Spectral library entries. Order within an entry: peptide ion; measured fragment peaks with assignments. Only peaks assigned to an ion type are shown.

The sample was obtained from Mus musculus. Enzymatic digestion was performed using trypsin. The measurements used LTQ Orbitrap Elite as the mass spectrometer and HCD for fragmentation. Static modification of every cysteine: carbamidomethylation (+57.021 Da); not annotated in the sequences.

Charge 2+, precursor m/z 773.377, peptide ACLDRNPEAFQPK
120.0804/0.16 (Imm-F)|129.1019/0.65 (y1-H2O)|130.0858/0.08 (y1-NH3)|147.1123/0.29 (y1)|226.1547/0.20 (y2-H2O)
244.1652/1.00 (y2)|355.1989/0.17 (y3-NH3)|478.7133/0.12 (b8 2+)|730.3259/0.13 (b6)|764.8710/0.20 (precursor-NH3 2+)
956.4263/0.15 (b8)|1027.4518/0.21 (b9)|1146.5341/0.15 (a10)|1174.5245/0.33 (b10)|1274.5962/0.29 (a11)
1302.5880/0.42 (b11)
Confidence: high

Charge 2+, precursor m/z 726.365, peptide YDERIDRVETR
136.0750/0.07 (Imm-Y)|157.1081/0.06 (y1-H2O)|175.1187/0.13 (y1)|276.1662/0.26 (y2)|504.2763/0.07 (y4)
522.7971/0.09 (y8 2+)|578.3147/0.28 (y9-H2O 2+)|587.3192/0.32 (y9 2+)|639.3065/0.05 (b10 2+)|660.3741/0.08 (y5)
717.3590/0.83 (precursor-H2O 2+)|717.8552/1.00 (precursor-NH3 2+)|792.3530/0.14 (b6)|1176.5604/0.04 (b9)
Confidence: high

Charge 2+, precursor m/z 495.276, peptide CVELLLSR
133.0430/0.09 (a1)|175.1190/0.10 (y1)|199.1803/0.03 (internal LL-CO)|201.1233/0.02 (internal LS)|227.1758/0.02 (internal LL)
232.1116/0.93 (a2)|243.1347/0.02 (internal EL)|245.1258/0.02 (y2-NH3)|260.1068/0.25 (b2)|262.1516/0.09 (y2)
356.2185/0.02 (internal ELL)|358.2097/0.02 (y3-NH3)|371.1393/0.02 (b3-H2O)|375.2358/0.18 (y3)|389.1496/0.18 (b3)
486.2713/0.10 (precursor-H2O 2+)|488.3201/0.25 (y4)|502.2344/0.04 (b4)|601.4043/0.29 (y5)|712.4362/0.09 (y6-H2O)
730.4472/1.00 (y6)|829.5148/0.09 (y7)
Confidence: high

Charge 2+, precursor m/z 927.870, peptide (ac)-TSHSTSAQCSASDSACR
175.1192/0.19 (y1)|197.1032/0.13 (internal SH-CO)|225.0985/0.18 (internal SH)|318.1237/0.07 (y2-NH3)|335.1505/0.08 (y2)
340.1628/0.38 (a3)|350.1474/0.17 (b3-H2O)|368.1573/0.72 (b3)|406.1872/0.07 (y3)|427.1953/0.10 (a4)
437.1792/0.12 (b4-H2O)|455.1895/0.60 (b4)|493.2199/0.72 (y4)|538.2272/0.44 (b5-H2O)|556.2380/0.23 (b5)
625.2599/0.23 (b6-H2O)|643.2703/0.15 (b6)|695.2792/0.24 (y6)|696.2952/0.34 (b7-H2O)|714.3055/0.14 (b7)
766.3191/0.19 (y7)|803.8239/0.14 (y15-H2O 2+)|812.8268/0.48 (y15 2+)|842.3652/0.26 (b8)|847.3444/0.09 (y16-H2O 2+)
853.3489/0.36 (y8)|856.3434/0.30 (y16 2+)|918.8690/0.93 (precursor-H2O 2+)|1002.4009/0.12 (b9)|1013.3785/0.52 (y9)
1124.4207/0.14 (y10-NH3)|1141.4358/0.50 (y10)|1160.4602/0.07 (b11)|1212.4747/0.48 (y11)|1299.5082/0.81 (y12)
1362.5228/0.13 (b13)|1400.5527/0.64 (y13)|1469.5720/0.08 (y14-H2O)|1487.5831/1.00 (y14)
Confidence: high